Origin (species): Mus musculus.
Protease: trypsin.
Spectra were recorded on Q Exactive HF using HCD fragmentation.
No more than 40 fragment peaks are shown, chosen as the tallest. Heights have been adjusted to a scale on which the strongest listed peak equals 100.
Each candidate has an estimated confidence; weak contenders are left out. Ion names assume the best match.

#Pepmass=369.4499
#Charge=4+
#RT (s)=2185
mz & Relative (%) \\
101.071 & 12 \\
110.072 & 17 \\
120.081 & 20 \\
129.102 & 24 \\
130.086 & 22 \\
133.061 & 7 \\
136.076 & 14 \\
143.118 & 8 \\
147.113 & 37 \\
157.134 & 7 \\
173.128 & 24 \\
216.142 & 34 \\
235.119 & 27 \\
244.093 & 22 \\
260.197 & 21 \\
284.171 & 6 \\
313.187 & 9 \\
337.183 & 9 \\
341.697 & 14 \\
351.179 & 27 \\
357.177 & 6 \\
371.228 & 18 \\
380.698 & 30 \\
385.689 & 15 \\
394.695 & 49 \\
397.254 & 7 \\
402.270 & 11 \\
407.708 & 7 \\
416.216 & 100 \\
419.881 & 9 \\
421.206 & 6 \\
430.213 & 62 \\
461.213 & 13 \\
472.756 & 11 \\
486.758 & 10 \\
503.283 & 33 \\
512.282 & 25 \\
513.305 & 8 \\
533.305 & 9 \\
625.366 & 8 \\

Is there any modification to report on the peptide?
No modifications to list.

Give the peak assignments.
- y1 +K, 147.11
- y2 +L, 260.20
- y4 +DQ, 503.28
- b5 2+, 351.18
- b6 2+ +S, 394.70
- b7 2+ +A, 430.21
- b8 2+ +L, 486.76
- y1-H2O, 129.10
- y1-NH3, 130.09
- y3-NH3, 371.23
- b6-H2O 2+, 385.69
- b7-H2O 2+, 421.21
- int(LDQ), 357.18
- imm. Q, 101.07

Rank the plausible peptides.
RQRMESALDQLK (firm, 99%)